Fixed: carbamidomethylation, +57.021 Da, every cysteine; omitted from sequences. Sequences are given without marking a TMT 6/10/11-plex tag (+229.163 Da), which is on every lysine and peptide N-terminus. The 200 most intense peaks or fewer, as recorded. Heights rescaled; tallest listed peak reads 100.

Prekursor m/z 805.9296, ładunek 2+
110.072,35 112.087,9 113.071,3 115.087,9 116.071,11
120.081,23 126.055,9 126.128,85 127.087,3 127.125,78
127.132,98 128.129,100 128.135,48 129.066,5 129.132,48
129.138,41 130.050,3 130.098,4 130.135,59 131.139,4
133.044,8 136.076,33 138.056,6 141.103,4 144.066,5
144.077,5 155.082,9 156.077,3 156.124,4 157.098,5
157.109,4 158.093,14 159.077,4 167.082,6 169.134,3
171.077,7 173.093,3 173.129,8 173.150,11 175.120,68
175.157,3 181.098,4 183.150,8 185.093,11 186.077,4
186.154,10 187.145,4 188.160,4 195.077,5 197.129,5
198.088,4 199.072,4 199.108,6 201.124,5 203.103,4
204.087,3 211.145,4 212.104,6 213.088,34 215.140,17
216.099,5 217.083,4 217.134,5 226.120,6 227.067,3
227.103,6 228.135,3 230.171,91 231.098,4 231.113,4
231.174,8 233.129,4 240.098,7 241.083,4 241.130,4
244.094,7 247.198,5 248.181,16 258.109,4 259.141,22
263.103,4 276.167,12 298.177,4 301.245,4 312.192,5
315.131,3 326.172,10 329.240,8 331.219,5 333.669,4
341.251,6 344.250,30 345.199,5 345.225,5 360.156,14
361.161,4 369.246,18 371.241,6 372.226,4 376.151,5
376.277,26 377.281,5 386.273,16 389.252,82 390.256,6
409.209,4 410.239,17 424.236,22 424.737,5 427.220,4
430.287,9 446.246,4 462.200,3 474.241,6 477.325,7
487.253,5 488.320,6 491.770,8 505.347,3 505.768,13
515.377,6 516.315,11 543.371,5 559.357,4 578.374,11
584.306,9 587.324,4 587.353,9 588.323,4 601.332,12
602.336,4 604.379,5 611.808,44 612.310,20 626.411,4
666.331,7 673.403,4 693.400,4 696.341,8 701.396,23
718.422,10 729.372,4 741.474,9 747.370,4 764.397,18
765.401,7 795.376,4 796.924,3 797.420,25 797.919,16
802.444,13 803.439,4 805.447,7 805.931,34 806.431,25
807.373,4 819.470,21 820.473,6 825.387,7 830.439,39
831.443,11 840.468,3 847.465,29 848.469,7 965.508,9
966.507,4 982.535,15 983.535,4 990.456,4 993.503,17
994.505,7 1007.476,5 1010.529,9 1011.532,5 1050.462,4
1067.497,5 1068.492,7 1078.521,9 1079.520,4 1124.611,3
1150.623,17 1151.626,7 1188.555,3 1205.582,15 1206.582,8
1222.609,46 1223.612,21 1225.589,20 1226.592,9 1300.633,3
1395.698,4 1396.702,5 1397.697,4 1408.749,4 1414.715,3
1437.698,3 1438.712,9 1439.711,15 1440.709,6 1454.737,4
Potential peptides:
1. RFANEYPN(+0.98)ITR (almost certain, 99%)
Calculated monoisotopic mass: 1609.8415 Da
Share of listed intensity explained: 69%
Bond coverage: 9 of 10
Stretches of unproven order: P7-N8
Fragment assignments:
mz,ion
128.13,reporter ion
127.13,reporter ion
230.17,whole tag
126.13,reporter ion
389.25,y3
127.13,reporter ion
175.12,y1
130.14,reporter ion
128.14,reporter ion
129.13,reporter ion
1222.61,b8
611.81,b8(2+)
129.14,reporter ion
830.44,b5-17
213.09,int. PN(+0.98)
805.93,precursor(2+)
136.08,immonium Y
847.47,b5
797.42,precursor-17(2+)
806.43,precursor(2+) 13C
701.40,b4-17
120.08,immonium F
424.24,b5(2+)
259.14,y2-17
819.47,a5
1223.61,b8 13C
612.31,b8(2+) 13C
1225.59,y10
764.40,y6
215.14,int. IT
993.50,b6-17
386.27,b1
797.92,precursor-17(2+) 13C
982.54,a6
1205.58,b8-17
158.09,y1-17
505.77,b6(2+)
276.17,y2
601.33,y5
185.09,int. PN(+0.98)-28
516.32,b2-17
831.44,b5-17 13C
718.42,b4
326.17,int. PN(+0.98)I
584.31,y5-17
587.35,b3-17
112.09,immonium R-17
1078.52,y9
1226.59,y10 13C
1010.53,b6
231.17,whole tag 13C
1206.58,b8-17 13C
765.40,y6 13C
244.09,int. NE
994.51,b6-17 13C
848.47,b5 13C
371.24,y3-18
390.26,y3 13C
820.47,a5 13C
424.74,b5(2+) 13C
376.15,int. YPN(+0.98)
604.38,b3
1011.53,b6 13C
1007.48,y8
487.25,y4-17
216.10,int. NE-28
197.13,int. IT-18
372.23,y3-17
983.54,a6 13C
187.15,int. IT-28
131.14,reporter ion
747.37,y6-17
427.22,int. PN(+0.98)IT
602.34,y5 13C
1079.52,y9 13C
990.46,y8-17
157.11,y1-18
315.13,int. ANE
505.35,a2
462.20,int. FANE
796.92,precursor-18(2+)

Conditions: Sample origin: Mus musculus. Sample conditions: strain: C57BL/6J; material: pancreatic islets.